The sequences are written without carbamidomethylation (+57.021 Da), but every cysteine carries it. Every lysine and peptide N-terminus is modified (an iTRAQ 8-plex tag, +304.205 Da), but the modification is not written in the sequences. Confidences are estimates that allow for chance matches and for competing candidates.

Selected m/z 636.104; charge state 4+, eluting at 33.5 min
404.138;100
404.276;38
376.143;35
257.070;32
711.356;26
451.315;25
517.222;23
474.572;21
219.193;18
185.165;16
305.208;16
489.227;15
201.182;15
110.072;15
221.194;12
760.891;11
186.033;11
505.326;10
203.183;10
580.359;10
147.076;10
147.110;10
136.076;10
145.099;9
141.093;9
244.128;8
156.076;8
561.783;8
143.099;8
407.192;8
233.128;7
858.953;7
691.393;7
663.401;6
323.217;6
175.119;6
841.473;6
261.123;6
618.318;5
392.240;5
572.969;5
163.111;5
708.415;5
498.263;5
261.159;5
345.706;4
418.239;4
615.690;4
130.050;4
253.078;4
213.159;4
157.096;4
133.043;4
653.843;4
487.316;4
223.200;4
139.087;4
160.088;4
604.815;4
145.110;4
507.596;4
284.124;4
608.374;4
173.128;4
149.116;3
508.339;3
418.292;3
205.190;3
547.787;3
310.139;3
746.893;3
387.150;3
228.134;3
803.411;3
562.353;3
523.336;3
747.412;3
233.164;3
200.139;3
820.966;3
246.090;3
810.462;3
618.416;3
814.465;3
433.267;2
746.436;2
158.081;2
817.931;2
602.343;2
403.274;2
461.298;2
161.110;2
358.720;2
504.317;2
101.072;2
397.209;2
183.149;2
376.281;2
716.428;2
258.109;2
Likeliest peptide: QAAAHSDHLADVLTVQEK [0.99]
Modifications: only the fixed ones | Molecular formula: C96[13C]14H181N31[15N]2O35 | Monoisotopic mass: 2540.3808 Da | Matched intensity: 20% | Bonds covered: 9 of 17 | Residues whose order the peaks leave open: A2-H8, L13-V15
Assignments: imm. Q (101.072) | imm. H (110.072) | y(3)-H2O++ (345.706) | b(1) (433.267) | y(1) (451.315) | b(11)+++ (474.572) | b(12)+++ (507.596) | b(8)++ (561.783) | y(2)-H2O (562.353) | y(2) (580.359) | b(9)++ (618.318) | b(10)++ (653.843) | y(3)-NH3 (691.393) | y(3) (708.415) | b(11)++ (711.356) | b(12)++ (760.891) | b(14)-H2O++ (858.953)

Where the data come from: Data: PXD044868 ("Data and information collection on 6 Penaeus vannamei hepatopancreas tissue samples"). The sample under study is from Penaeus vannamei. Recorded for this sample: material: hepatopancreas; treatment: white spot syndrome virus infection; time: 12 h post infection. Cleaved with trypsin. Measurements were performed with Q Exactive HF as the instrument.